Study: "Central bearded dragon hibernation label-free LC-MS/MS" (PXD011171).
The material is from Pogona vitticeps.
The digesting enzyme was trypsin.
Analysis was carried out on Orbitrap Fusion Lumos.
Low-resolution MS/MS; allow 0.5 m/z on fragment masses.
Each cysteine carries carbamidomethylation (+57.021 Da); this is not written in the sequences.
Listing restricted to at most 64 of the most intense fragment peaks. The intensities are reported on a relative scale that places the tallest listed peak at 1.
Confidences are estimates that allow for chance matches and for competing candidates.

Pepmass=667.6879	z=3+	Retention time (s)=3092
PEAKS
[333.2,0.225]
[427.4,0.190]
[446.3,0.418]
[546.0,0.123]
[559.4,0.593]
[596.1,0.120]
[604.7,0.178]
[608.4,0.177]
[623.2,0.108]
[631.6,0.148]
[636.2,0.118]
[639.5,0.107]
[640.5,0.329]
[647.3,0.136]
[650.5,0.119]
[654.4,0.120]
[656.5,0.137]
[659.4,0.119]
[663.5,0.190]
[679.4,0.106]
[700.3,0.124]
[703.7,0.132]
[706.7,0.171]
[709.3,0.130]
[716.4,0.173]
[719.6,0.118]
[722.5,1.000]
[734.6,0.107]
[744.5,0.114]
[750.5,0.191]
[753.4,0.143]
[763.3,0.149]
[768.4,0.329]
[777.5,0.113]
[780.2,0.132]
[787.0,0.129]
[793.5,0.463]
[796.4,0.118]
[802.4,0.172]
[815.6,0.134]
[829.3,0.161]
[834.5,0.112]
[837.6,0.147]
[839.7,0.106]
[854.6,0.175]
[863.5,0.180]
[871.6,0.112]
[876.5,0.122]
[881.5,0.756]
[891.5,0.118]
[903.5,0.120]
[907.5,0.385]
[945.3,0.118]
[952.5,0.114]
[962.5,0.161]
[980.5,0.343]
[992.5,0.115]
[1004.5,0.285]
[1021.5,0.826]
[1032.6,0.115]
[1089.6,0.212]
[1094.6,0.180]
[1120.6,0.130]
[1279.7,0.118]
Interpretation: GATLSHSNIVNNAYLIGTR [0.99]
Explained intensity: 53% | Bond coverage: 10 of 18 | Organism: Pogona vitticeps
Fragment ions:
| m/z | ion |
|---|---|
| 333.2 | y(3)+ |
| 446.3 | y(4)+ |
| 559.4 | y(5)+ |
| 722.5 | y(6)+ |
| 793.5 | y(7)+ |
| 907.5 | y(8)+ |
| 1021.5 | y(9)+ |
| 1120.6 | y(10)+ |
| 654.4 | b(7)+ |
| 768.4 | b(8)+ |
| 881.5 | b(9)+ |
| 980.5 | b(10)+ |
| 1094.6 | b(11)+ |
| 1279.7 | b(13)+ |
| 640.5 | b(13)++ |
| 1004.5 | y(9)-NH3+ |
| 962.5 | b(10)-H2O+ |
| 854.6 | b(17)-H2O++ |
| 863.5 | b(17)++ or b(9)-H2O+ |